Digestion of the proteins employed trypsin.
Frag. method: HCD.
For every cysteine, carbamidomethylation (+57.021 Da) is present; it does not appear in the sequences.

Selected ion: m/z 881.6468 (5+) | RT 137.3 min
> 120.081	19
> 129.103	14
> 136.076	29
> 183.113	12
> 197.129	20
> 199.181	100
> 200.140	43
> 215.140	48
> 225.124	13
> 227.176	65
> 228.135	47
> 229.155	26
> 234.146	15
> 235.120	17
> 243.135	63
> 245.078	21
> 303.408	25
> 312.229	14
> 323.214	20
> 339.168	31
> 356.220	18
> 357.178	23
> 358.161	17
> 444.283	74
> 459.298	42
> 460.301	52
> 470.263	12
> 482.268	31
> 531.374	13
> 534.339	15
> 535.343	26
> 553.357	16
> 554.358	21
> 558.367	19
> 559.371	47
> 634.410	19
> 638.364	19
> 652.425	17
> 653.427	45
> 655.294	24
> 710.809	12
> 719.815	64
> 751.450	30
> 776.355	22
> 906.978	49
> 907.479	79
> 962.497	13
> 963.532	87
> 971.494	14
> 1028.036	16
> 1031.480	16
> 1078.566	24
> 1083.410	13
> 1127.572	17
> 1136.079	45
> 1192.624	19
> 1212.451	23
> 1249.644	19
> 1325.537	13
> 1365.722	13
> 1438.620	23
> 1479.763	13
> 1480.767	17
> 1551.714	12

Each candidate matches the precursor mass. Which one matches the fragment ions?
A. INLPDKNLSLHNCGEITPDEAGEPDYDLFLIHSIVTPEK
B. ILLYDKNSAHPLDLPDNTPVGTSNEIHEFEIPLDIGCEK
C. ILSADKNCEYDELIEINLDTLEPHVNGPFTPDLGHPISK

It is C, ILSADKNCEYDELIEINLDTLEPHVNGPFTPDLGHPISK. Matched b and y ions stand at 1 for A, 2 for B and 22 for C.

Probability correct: 0.99
Peaks accounted for:
- y2, 234.146
- y4, 444.283
- y6, 638.364
- y7, 751.450
- y9, 963.532
- y9^2+, 482.268
- y13, 1365.722
- y14, 1479.763
- y17^2+, 906.978
- y18^2+, 971.494
- y19^2+, 1028.036
- y20^2+, 1078.566
- y21^2+, 1136.079
- y22^2+, 1192.624
- y23^2+, 1249.644
- b2, 227.176
- b9, 1031.480
- b11^2+, 655.294
- b12, 1438.620
- b12^2+, 719.815
- b13, 1551.714
- b13^2+, 776.355
- y1-18, 129.103
- y18-18^2+, 962.497
- y21-17^2+, 1127.572
- b12-18^2+, 710.809
- a2, 199.181
- internal-TL-18, 197.129
- internal-IN-28, 200.140
- internal-TL, 215.140
- internal-EL-18, 225.124
- internal-IN, 228.135
- internal-PH, 235.120
- internal-EL, 243.135
- internal-DE, 245.078
- internal-EIN-18, 339.168
- internal-ELI, 356.220
- internal-EIN, 357.178
- internal-DEL, 358.161
- internal-IEIN, 470.263
- imm(F), 120.081
- imm(Y), 136.076
- y17^2+ 13C, 907.479
- y14 13C, 1480.767